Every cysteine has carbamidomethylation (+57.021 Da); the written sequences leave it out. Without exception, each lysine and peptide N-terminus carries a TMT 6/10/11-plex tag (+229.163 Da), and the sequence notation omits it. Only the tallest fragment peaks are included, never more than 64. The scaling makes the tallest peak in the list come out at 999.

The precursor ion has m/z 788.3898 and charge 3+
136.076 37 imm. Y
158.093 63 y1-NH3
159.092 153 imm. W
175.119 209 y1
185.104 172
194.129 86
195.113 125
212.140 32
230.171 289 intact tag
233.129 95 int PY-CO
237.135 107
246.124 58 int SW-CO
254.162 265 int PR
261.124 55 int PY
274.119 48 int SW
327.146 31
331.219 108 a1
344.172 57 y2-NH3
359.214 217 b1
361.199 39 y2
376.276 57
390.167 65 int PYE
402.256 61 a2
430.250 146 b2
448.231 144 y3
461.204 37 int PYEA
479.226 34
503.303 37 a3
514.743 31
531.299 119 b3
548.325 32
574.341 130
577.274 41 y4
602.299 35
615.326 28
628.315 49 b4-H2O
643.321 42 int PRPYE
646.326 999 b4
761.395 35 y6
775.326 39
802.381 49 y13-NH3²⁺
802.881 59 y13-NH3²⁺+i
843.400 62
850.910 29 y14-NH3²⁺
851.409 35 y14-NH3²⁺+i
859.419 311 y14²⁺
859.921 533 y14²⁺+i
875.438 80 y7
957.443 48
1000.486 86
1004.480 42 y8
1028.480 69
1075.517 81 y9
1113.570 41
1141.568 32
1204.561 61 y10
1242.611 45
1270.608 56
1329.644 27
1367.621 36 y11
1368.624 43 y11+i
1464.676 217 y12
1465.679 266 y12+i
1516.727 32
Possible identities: {"EATDPRPYEAENAIESWR": "99%"}
PTMs: only the fixed ones; Elemental formula: C100[13C]4H156N27[15N]O35; Calculated mass: 2362.1392 Da; Error: +3.5 ppm; Bond coverage: 15 of 17; From protein: F-actin-capping protein subunit alpha-2 (Capza2, P47754); Observed mass: 2362.148 Da; Order taken from the database: P5-R6, A13-I14

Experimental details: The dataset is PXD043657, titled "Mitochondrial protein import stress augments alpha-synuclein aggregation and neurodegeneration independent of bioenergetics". In terms of species, the sample is from Mus musculus. The sample: material: spinal cord, Triton X-100 insoluble fraction; extract: 0.5% Triton X-100 insoluble fraction. Proteins were subjected to digestion with trypsin. Instrument | Orbitrap Fusion Lumos.